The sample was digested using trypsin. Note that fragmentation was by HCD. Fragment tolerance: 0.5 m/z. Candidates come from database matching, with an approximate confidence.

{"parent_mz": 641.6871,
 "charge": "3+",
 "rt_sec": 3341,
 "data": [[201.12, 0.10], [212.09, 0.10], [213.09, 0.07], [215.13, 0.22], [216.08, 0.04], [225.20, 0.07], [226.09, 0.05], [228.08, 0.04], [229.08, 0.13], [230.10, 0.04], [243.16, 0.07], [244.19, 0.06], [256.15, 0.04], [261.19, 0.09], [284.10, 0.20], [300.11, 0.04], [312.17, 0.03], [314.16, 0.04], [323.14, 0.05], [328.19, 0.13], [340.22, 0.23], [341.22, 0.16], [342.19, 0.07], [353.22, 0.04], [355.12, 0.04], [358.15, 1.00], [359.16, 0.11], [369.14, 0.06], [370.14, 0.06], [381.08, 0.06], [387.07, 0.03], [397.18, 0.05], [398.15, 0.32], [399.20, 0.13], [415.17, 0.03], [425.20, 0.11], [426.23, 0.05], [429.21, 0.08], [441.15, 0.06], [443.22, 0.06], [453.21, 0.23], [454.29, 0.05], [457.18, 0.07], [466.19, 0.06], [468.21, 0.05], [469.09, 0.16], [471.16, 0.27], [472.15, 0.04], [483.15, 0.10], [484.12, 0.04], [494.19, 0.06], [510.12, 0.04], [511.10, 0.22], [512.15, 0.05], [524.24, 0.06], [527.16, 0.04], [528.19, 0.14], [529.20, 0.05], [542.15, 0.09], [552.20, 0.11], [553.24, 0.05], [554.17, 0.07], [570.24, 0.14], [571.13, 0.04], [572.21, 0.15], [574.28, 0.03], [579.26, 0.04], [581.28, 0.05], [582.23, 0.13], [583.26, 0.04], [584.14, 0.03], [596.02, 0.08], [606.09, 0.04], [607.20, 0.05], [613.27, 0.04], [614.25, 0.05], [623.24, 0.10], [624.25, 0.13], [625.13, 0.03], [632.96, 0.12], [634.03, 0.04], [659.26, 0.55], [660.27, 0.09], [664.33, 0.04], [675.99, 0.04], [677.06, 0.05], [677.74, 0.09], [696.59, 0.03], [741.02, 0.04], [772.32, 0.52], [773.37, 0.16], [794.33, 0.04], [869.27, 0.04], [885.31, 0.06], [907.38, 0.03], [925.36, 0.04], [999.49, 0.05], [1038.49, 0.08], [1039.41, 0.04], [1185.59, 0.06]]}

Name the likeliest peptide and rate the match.
* EIDLVAPGENILSTLPNK	secure

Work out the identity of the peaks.
215.13 [a2+], 261.19 [y2+], 358.15 [y3+], 359.16 [y3+ isotope], 398.15 [b8++], 453.21 [y4-H2O+ or b4-H2O+], 471.16 [y4+ or b4+], 552.20 [b5-H2O+], 553.24 [b5-H2O+ isotope], 570.24 [b5+], 571.13 [b5+ isotope], 572.21 [y5+], 623.24 [b6-H2O+], 632.96 [b12++ or y12-H2O++], 659.26 [y6+], 660.27 [y6+ isotope], 677.74 [y13++], 772.32 [y7+], 773.37 [y7+ isotope], 999.49 [y9+], 1038.49 [b10+], 1039.41 [b10+ isotope], 1185.59 [y11+]

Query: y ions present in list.
y2, y3, y5, y6, y7, y9, y11 and y13.

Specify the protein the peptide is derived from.
Major intracellular serine protease (isp, P11018), residues 220 to 237.

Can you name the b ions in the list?
b5, b8 and b10.

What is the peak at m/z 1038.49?
The peak at m/z 1038.49 comes from b10+, that is, the first 10 residues (EIDLVAPGEN), charge 1+.